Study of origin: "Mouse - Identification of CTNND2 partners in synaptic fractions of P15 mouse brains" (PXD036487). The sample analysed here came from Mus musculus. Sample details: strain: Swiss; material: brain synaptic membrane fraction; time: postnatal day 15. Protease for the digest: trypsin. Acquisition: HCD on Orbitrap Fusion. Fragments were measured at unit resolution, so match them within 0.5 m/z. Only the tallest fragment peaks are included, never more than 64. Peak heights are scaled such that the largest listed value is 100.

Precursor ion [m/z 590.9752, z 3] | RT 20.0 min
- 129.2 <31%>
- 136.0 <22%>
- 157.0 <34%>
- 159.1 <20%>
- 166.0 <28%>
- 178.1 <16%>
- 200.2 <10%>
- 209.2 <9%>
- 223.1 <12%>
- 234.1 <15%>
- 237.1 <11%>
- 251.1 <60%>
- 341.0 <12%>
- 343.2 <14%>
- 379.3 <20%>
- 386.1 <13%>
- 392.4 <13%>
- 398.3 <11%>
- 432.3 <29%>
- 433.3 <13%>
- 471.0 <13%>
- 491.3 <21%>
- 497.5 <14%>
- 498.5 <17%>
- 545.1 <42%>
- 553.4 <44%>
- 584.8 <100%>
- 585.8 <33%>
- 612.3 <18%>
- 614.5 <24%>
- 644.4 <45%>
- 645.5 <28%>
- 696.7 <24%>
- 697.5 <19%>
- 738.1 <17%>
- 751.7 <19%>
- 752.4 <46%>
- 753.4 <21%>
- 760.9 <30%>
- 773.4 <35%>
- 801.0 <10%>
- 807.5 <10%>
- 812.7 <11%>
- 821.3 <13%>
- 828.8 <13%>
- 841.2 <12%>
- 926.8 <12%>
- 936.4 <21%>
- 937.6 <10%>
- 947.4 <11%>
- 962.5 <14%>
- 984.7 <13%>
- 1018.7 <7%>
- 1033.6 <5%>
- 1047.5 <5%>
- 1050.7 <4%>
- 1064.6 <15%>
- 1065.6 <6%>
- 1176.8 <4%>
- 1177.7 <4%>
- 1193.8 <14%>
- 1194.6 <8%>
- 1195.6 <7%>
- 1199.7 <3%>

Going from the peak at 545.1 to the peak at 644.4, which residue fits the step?
A gap of 99.3 fits valine (V), residue mass 99.1.

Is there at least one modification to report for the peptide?
Modifications to report: none.

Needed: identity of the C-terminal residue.
Arginine, R.

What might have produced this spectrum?
  LHQAKEQYEVLQER [99%]

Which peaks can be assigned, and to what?
mz,ion
432.3,y3
545.1,y4
644.4,y5
773.4,y6
936.4,y7
1064.6,y8
1193.8,y9
760.9,y12^2
553.4,y13^3
251.1,b2
379.3,b3
157.0,y1-H2O
1047.5,y8-NH3
1176.8,y9-NH3
223.1,a2
136.0,imm(Y)
937.6,y7 M+1
1065.6,y8 M+1
1194.6,y9 M+1